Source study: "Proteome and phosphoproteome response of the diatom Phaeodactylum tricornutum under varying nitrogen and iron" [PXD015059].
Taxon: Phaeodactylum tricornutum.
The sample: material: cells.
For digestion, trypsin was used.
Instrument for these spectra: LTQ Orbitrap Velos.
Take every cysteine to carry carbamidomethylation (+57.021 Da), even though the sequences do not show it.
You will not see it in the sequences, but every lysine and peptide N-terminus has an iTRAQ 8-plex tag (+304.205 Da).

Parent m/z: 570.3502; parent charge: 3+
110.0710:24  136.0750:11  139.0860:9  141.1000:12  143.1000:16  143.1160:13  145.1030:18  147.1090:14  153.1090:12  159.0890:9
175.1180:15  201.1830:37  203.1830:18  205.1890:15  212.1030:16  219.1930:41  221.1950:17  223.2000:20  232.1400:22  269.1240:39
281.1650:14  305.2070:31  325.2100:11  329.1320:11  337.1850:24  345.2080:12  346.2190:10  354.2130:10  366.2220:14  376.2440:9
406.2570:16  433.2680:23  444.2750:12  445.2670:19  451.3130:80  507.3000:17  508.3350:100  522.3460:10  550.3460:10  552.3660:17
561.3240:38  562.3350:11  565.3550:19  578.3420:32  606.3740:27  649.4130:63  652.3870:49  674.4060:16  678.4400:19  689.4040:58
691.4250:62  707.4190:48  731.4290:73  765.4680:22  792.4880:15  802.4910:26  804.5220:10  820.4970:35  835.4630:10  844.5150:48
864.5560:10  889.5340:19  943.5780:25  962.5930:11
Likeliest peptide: TTVTLPNGIGK
Reliability: very strong, 99%
Lower-ranked matches: none
Chemical formula: C62[13C]14H133N19[15N]2O22; Monoisotopic mass: 1708.0344 Da; Mass error: -3.3 ppm; Share of listed intensity explained: 36%; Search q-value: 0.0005; From protein: Large ribosomal subunit protein uL1c (rpl1, A0T0C1); Residues: 61-71; Taxon: Phaeodactylum tricornutum; Neutral mass: 1708.029 Da; Residues the ladder does not order: G8-I9
Fragment annotation: y1 = 451.3130, y2 = 508.3350, y4 = 678.4400, y5 = 792.4880, y6 = 889.5340, y6++ = 445.2670, y10++ = 652.3870, b1 = 406.2570, b2 = 507.3000, b3 = 606.3740, b4 = 707.4190, b5 = 820.4970, b4-H2O = 689.4040, b5-H2O = 802.4910, int. PNG = 269.1240